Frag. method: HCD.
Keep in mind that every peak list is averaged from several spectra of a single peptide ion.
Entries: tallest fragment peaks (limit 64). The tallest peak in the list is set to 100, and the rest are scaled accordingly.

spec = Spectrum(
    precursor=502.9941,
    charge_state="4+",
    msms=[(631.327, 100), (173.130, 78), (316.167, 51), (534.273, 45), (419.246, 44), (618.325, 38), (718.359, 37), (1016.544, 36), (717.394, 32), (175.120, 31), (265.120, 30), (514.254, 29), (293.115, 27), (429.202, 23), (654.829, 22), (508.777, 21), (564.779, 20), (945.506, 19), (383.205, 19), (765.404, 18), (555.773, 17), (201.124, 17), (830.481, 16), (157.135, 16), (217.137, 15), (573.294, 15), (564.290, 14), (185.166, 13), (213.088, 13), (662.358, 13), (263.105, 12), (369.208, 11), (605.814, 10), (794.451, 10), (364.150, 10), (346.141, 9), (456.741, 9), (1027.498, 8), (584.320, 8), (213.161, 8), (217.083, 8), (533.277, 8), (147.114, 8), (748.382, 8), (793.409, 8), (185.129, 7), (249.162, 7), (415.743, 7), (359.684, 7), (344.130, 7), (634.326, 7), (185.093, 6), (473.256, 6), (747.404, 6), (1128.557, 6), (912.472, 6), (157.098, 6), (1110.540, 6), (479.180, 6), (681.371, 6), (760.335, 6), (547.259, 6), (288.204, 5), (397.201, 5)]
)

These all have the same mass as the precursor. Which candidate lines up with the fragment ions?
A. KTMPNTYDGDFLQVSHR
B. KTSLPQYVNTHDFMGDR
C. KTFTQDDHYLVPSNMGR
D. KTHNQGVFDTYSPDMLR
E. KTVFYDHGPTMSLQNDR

D, namely KTHNQGVFDTYSPDMLR. The b and y ions that match come to 1 for A, 2 for B, 1 for C, 16 for D and 1 for E.

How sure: 99%
Annotation:
GV internal	157.10
y1	175.12
SP internal	185.09
PD internal	213.09
DT internal	217.08
FD internal	263.11
TY internal	265.12
y2	288.20
y5++	316.17
PDM internal	344.13
FDT-H2O internal	346.14
y6++	359.68
FDT internal	364.15
b7++	383.21
y3	419.25
b8++	456.74
b9++	514.25
y4	534.27
b10-H2O++	555.77
b10++	564.78
y5	631.33
y6	718.36
b7-NH3	748.38
b7	765.40
b8	912.47
b9	1027.50
b10-H2O	1110.54
b10	1128.56